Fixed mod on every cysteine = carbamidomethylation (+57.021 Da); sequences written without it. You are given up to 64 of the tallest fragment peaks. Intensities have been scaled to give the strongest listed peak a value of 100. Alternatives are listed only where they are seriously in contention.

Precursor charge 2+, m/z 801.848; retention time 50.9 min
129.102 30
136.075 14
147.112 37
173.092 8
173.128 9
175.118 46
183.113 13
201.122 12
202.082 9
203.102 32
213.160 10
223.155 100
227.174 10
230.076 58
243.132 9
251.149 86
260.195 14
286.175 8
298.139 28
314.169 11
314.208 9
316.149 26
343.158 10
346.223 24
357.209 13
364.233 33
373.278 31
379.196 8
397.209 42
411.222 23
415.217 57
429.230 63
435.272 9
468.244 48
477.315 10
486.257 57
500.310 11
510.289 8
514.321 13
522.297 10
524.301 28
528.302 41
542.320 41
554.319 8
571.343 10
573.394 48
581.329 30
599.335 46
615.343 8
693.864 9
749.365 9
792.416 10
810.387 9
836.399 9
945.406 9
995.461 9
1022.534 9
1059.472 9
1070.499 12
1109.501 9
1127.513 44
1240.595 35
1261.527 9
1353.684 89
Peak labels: 230.076 = b2+, 175.118 = y1+, 343.158 = b3+, 522.297 = y4+, 945.406 = y7+, 1059.472 = y8+, 995.461 = y8-CH4SO+, 202.082 = a2+, 1109.501 = y9-CH4SO+, 435.272 = y3+
Rank 1: DNLSNNM(ox)M(ox)ESFLR
Confidence: 0.90
PTMs: oxidation on M7 and oxidation on M8
Monoisotopic mass: 1601.6814 Da
Share of listed intensity explained: 11%
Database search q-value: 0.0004
Protein match: G domain-containing protein (A0A7M7GDC4)
Location: 872-884
Taxon: Nasonia vitripennis
Neutral mass: 1601.681 Da
Order not shown by the fragments: D1-N2, S4-N5, M7-E9, F11-L12
Likely also present: HIILGSFSSASEEVK (2+, m/z 802.42): 147.112 = y1+, 251.149 = b2+, 364.233 = b3+, 477.315 = b4+, 749.365 = y7+, 836.399 = y8+, 1070.499 = y10+, 1127.513 = y11+, 1240.595 = y12+, 1353.684 = y13+

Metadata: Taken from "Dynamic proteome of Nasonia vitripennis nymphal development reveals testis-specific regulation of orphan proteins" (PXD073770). The sample analysed here came from Nasonia vitripennis. Digestion enzyme: trypsin. The instrument in this experiment was Q Exactive HF.